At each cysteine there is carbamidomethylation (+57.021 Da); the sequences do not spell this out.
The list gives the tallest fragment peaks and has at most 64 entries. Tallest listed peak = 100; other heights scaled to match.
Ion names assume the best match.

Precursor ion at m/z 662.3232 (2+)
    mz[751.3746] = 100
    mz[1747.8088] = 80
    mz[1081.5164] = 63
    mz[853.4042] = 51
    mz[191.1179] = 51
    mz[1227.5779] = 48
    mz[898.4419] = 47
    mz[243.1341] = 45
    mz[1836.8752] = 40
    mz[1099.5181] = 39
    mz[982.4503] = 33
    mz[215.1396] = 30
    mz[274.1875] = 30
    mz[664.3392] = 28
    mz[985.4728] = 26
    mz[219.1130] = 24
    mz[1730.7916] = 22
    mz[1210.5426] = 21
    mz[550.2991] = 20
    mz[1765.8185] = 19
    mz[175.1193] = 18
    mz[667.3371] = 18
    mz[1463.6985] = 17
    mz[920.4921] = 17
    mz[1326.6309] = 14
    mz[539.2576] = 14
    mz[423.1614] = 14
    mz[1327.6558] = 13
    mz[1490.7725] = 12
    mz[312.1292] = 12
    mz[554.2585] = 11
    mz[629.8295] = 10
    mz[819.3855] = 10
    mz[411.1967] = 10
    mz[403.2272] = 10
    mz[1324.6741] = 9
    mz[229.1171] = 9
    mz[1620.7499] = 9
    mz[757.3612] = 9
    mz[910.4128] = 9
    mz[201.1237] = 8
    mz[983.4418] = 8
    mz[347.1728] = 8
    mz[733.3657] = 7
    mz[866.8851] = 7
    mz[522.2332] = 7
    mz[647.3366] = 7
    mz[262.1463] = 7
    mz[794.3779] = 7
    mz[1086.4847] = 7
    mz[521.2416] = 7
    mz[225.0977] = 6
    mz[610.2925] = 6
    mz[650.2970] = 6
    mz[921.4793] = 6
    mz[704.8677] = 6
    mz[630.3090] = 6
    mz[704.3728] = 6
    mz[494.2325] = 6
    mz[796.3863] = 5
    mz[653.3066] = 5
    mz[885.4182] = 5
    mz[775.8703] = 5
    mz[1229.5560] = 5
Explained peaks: y_1 +R 175.1193; y_2 +S 262.1463; y_4 +YE 554.2585; y_5 +I 667.3371; y_6 +E 796.3863; y_7 +G 853.4042; y_8 +E 982.4503; y_9 +V 1081.5164; y_10 +E 1210.5426; b_2 +LE 243.1341; a_2 215.1396
Best candidate: LEVEGEIYESR, probability 0.99
Modified residues: none
Molecular formula: C57H90N14O22
Theoretical neutral mass: 1322.6354 Da
Mass error: -2.7 ppm
Bonds covered: 9 of 10
From protein: Purine permease (SMACR_05869, A0A8S8ZKN3)
Location: 378-388
Organism: Sordaria macrospora
Precursor neutral mass: 1322.632 Da
Residues whose order the peaks leave open: Y8-E9

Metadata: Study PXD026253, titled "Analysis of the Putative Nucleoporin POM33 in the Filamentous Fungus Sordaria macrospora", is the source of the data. Sample organism: Sordaria macrospora. Sample details: material: mycelium; medium: biomalt maize medium (BMM), liquid; time: 3 days growth; extract: anti-TagRFP-T pulldown, in-gel tryptic digest. The peptides come from proteins digested with trypsin. The mass spectrometer used for acquisition was Q Exactive HF. These are deconvoluted peaks, so an ion of higher charge, the precursor included, can appear at its 1+ m/z.